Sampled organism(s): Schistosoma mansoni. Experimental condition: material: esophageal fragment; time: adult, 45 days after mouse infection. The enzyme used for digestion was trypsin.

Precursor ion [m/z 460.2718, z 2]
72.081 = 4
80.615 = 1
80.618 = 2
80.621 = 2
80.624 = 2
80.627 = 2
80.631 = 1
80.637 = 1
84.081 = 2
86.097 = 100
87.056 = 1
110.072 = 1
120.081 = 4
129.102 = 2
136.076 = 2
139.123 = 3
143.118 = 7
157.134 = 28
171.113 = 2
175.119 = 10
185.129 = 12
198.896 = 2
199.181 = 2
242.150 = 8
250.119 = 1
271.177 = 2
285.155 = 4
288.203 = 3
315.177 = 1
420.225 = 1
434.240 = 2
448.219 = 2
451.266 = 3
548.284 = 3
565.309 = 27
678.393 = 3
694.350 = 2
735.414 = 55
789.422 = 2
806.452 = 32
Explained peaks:
m/z 175.12: y1 +R
m/z 288.20: y2 +I
m/z 451.27: y3 +Y
m/z 565.31: y4 +N
m/z 678.39: y5 +I
m/z 735.41: y6 +G
m/z 806.45: y7 +A
m/z 185.13: b2 +LA
m/z 242.15: b3 +G
m/z 271.18: y2-NH3
m/z 434.24: y3-NH3
m/z 548.28: y4-NH3
m/z 789.42: y7-NH3
m/z 157.13: a2
m/z 143.12: internal-GI-CO
m/z 171.11: internal-GI
m/z 285.16: internal-GIN
m/z 448.22: internal-GINY
m/z 86.10: immonium L/I
m/z 87.06: immonium N
m/z 136.08: immonium Y
Sequence: LAGINYIR
Assignment confidence: very strong
PTMs: none
Formula: C42H70N12O11
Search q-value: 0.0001
Protein: ATP synthase subunit epsilon, mitochondrial (A0A3Q0KGX6)
Species: Schistosoma mansoni
Residues whose order the peaks leave open: none